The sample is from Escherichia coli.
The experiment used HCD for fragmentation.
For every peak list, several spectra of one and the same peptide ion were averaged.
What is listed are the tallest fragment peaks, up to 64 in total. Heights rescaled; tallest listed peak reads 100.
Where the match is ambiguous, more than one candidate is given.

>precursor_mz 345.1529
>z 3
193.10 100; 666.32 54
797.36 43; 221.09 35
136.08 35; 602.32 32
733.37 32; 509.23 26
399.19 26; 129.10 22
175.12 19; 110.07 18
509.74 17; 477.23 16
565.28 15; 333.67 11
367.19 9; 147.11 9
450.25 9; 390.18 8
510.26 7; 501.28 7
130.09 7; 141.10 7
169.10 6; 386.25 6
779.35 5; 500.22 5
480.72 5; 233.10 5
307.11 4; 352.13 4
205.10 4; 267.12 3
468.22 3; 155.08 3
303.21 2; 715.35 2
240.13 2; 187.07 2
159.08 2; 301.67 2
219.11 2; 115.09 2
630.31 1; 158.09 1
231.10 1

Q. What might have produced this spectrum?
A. GYM(ox)TDM(ox)KR (confidence 99%)

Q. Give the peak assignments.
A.
imm Y: 136.08
y1-NH3: 158.09
y1: 175.12
a2: 193.10
b2: 221.09
y5-CH4SO^2: 301.67
y2: 303.21
y5^2: 333.67
y3-CH4SO: 386.25
y3: 450.25
y4-CH4SO: 501.28
y4: 565.28
y5-CH4SO: 602.32
y5: 666.32

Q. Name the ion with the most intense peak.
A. m/z 193.10 = a2; the first 2 residues (GY), charge 1+, minus CO.